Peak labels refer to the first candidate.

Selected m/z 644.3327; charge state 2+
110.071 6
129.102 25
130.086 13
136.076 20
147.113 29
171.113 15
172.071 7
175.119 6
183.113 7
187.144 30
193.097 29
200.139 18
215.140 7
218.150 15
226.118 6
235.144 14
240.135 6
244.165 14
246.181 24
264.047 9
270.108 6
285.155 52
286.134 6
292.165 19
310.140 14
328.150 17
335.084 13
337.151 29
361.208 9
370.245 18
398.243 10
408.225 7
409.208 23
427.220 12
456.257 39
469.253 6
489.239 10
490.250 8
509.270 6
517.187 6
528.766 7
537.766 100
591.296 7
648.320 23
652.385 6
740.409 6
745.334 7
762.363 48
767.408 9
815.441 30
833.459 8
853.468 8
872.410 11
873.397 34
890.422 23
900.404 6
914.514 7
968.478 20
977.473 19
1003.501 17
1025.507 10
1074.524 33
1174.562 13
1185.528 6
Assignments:
y1: 147.113
y2: 246.181
y3: 361.208
y4: 490.250
y5: 591.296
y6: 648.320
y7: 762.363
y8: 890.422
y9: 1003.501
y11: 1174.562
b2: 171.113
b3: 285.155
b4: 398.243
y1-H2O: 129.102
y1-NH3: 130.086
y7-NH3: 745.334
y8-H2O: 872.410
y8-NH3: 873.397
b5-NH3: 509.270
a4: 370.245
Interpretation: LGNLQNGTEDVK [99%]
Modified residues: none
Precursor error: +3.3 ppm
Explained intensity: 37%
Bonds covered: 11 of 11
Source protein: cAMP-dependent protein kinase type 1 (TPK1, P06244)
Position in protein: 325-336
Protein's organism: Saccharomyces cerevisiae
Measured neutral mass: 1286.651 Da

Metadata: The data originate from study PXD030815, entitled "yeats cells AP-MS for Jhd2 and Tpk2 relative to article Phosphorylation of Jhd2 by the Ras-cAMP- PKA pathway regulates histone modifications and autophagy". The specimen is from Saccharomyces cerevisiae. Conditions of this sample: material: affinity-purified protein complexes from cell lysate; medium: YPD rich medium; time: grown to OD600 1.0; extract: anti-FLAG or IgG bead affinity purification, on-bead trypsin digest. The proteins were cleaved with trypsin. Spectra were recorded on Q Exactive HF using HCD fragmentation.